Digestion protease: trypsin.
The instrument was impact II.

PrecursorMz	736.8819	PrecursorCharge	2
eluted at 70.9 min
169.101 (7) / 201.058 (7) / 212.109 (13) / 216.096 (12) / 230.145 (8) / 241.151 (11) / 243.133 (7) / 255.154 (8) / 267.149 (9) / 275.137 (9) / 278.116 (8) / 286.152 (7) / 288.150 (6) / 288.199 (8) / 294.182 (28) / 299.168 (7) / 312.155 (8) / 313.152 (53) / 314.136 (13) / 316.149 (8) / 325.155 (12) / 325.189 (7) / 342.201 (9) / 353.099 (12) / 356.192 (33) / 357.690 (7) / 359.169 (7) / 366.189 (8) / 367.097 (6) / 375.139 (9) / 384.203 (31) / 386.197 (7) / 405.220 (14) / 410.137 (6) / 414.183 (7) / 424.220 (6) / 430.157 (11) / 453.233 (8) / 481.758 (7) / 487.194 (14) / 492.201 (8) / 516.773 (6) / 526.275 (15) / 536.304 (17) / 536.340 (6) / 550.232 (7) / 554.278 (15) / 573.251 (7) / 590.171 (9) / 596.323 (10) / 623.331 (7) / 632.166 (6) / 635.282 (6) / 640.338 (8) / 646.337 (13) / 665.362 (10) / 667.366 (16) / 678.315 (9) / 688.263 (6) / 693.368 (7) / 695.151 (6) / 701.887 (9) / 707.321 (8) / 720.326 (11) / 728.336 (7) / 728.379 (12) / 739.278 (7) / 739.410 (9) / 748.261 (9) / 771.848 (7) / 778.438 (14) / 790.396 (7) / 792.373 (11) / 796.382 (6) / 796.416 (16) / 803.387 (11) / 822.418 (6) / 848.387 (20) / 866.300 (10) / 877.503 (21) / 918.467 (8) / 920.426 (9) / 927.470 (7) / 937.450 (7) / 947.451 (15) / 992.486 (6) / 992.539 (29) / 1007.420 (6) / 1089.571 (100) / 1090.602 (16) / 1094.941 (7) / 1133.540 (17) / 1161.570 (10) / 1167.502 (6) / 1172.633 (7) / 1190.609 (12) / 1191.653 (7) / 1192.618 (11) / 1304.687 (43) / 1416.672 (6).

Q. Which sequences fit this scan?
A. APNTPDVLEIEFK
Probability: 0.99

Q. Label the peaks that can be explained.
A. 169.10 is b2, 294.18 is y2, 312.16 is int(PDV), 313.15 is int(PNT), 314.14 is int(TPD), 342.20 is int(VLE), 405.22 is y3-H2O, 536.30 is y4, 665.36 is y5, 667.37 is int(PDVLEI), 678.32 is b7-NH3, 728.38 is parent-NH3^2, 778.44 is y6, 790.40 is b8-H2O, 877.50 is y7, 920.43 is b9-NH3, 937.45 is b9, 992.54 is y8, 1089.57 is y9, 1161.57 is b11-H2O, 1172.63 is y10-H2O, 1190.61 is y10, 1304.69 is y11

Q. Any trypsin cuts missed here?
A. Zero.